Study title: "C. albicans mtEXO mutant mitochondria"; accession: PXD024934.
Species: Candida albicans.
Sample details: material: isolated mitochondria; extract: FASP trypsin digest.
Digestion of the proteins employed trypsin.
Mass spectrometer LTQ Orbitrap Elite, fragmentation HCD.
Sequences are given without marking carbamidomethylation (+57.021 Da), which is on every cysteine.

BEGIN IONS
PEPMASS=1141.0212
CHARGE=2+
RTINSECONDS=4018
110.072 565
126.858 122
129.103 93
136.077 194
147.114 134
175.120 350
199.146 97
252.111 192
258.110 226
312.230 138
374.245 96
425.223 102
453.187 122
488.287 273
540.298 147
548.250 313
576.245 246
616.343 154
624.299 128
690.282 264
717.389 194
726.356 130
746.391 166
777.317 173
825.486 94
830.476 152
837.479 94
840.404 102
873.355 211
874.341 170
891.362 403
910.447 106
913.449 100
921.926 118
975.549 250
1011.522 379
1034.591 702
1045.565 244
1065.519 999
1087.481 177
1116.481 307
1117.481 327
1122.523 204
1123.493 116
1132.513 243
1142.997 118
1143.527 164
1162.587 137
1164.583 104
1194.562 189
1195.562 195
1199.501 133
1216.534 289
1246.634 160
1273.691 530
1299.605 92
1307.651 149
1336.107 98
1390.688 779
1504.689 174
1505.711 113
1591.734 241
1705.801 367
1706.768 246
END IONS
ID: SSTYHNSNPVEPQNGEFFAR (confidence 99%)
Modified residues: none
Molecular formula: C99H141N29O34
Calculated monoisotopic mass: 2280.0196 Da
Intensity explained: 52%
Bond coverage: 11 of 19
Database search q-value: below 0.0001
Annotated peaks:
m/z 1065.519: y9
m/z 1390.688: y12
m/z 110.072: imm. H
m/z 891.362: b8
m/z 1705.801: y15
m/z 175.120: y1
m/z 548.250: a5
m/z 1216.534: b11
m/z 690.282: b6
m/z 576.245: b5
m/z 1132.513: precursor-NH3^2+
m/z 1591.734: y14
m/z 258.110: b3-H2O
m/z 873.355: b8-H2O
m/z 1195.562: y10 iso1
m/z 136.077: imm. Y
m/z 252.111: internal HN
m/z 1194.562: y10
m/z 1087.481: b10
m/z 777.317: b7
m/z 874.341: b8-NH3
m/z 540.298: y4
m/z 1199.501: b11-NH3
m/z 726.356: y6
m/z 453.187: internal HNSN
m/z 921.926: y16^2+
m/z 840.404: y7